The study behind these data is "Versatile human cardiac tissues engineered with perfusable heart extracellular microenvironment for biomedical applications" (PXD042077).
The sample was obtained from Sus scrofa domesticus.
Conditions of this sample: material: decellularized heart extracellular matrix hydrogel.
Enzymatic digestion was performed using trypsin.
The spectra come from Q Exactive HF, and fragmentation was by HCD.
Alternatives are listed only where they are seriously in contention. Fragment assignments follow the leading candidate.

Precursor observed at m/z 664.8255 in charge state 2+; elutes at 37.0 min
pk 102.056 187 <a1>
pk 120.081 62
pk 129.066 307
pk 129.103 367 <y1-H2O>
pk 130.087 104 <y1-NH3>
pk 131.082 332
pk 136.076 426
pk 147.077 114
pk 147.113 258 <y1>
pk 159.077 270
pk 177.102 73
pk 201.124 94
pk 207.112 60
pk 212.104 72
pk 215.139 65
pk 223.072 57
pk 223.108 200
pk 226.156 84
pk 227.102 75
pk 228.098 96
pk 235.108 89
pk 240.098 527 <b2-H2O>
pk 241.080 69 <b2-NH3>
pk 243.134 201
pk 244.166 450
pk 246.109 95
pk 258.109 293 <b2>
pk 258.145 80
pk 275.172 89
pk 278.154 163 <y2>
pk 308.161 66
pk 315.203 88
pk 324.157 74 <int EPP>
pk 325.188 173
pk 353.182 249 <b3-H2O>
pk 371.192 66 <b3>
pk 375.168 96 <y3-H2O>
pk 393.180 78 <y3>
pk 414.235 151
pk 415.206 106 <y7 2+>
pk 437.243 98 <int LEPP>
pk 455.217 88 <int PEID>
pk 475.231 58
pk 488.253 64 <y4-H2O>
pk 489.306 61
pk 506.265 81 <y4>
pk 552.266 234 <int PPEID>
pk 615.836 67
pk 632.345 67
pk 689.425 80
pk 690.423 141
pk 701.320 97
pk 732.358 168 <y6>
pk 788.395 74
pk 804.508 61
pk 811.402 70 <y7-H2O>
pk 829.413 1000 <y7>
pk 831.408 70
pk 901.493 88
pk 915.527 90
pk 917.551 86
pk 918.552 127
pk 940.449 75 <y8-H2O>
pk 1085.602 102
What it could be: {"EQLEPPEIDMK": "confident, 99%"}
Elemental formula: C57H93N13O21S
Matched intensity: 47%
Observed mass: 1327.636 Da
Order not fixed by the main ion series: E1-Q2, P6-E7
Apparently also in the isolation window: KGLDPYNILAPK, 2+, precursor 664.88. Ions: 244.166 y2 | 315.203 y3 | 414.235 b4 | 788.395 b7 | 915.527 y8 | 1085.602 b10